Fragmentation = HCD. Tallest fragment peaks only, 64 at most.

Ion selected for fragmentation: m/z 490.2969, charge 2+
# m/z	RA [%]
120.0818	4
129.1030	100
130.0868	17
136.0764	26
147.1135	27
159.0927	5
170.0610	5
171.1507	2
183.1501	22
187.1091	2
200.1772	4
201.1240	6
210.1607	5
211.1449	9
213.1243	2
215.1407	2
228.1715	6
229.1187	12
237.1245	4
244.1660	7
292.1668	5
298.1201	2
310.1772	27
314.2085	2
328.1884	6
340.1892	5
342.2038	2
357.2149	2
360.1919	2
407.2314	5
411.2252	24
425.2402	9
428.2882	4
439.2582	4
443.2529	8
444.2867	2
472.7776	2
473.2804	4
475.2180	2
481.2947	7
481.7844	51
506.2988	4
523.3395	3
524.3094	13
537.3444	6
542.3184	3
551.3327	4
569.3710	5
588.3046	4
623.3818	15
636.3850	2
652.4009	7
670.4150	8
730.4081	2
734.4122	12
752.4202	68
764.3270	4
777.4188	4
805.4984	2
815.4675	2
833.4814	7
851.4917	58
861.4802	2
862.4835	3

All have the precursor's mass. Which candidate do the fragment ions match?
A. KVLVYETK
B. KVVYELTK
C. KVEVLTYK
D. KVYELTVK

Choice C (KVEVLTYK).

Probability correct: 0.99
Peak labels:
129.1030  y1-H2O
130.0868  y1-NH3
136.0764  immonium Y
147.1135  y1
200.1772  a2
201.1240  int. VE-CO
210.1607  b2-H2O
211.1449  b2-NH3
215.1407  int. LT
228.1715  b2
229.1187  int. VE
292.1668  y2-H2O
310.1772  y2
314.2085  int. VLT
328.1884  int. VEV
340.1892  b3-NH3
342.2038  int. EVL
357.2149  b3
411.2252  y3
439.2582  b4-NH3
443.2529  int. EVLT
481.2947  precursor-H2O 2+
481.7844  precursor-NH3 2+
506.2988  y4-H2O
524.3094  y4
569.3710  b5
623.3818  y5
652.4009  b6-H2O
670.4150  b6
734.4122  y6-H2O
752.4202  y6
815.4675  b7-H2O
833.4814  b7
851.4917  y7